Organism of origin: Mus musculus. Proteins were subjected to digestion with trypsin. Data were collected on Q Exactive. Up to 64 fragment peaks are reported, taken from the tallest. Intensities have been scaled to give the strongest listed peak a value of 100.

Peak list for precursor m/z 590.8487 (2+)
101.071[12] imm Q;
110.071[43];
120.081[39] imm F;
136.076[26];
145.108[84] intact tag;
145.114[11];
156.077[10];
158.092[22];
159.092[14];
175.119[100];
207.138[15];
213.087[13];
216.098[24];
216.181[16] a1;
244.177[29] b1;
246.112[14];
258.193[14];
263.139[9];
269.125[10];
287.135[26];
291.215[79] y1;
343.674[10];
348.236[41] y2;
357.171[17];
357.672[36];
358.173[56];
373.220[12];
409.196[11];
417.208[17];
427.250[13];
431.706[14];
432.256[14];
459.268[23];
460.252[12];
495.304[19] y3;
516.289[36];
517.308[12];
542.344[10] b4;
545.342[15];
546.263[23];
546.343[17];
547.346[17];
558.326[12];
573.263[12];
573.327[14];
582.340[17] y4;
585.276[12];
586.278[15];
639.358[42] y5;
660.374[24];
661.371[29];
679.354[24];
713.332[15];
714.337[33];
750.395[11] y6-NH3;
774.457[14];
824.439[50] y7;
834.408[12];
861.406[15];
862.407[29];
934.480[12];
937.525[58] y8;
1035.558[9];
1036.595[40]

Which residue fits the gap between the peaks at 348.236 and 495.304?
The difference is 147.068, which corresponds to phenylalanine (F), residue mass 147.068.

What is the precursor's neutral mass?
1179.683 Da, i.e. (m/z − 1.00728) × 2.

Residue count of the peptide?
Peptide length = 9 residues.

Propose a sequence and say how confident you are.
(+144.10)-VLGQGSFGK(+144.10) - confident

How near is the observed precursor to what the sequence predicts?
The deviation from the calculated m/z of 590.8500 is -2.3 ppm.

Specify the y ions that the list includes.
y1, y2, y3, y4, y5, y7 and y8.

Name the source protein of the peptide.
Ribosomal protein S6 kinase alpha-6 (Rps6ka6, Q7TPS0), residues 98 to 106; number of other genes with the same peptide: 2.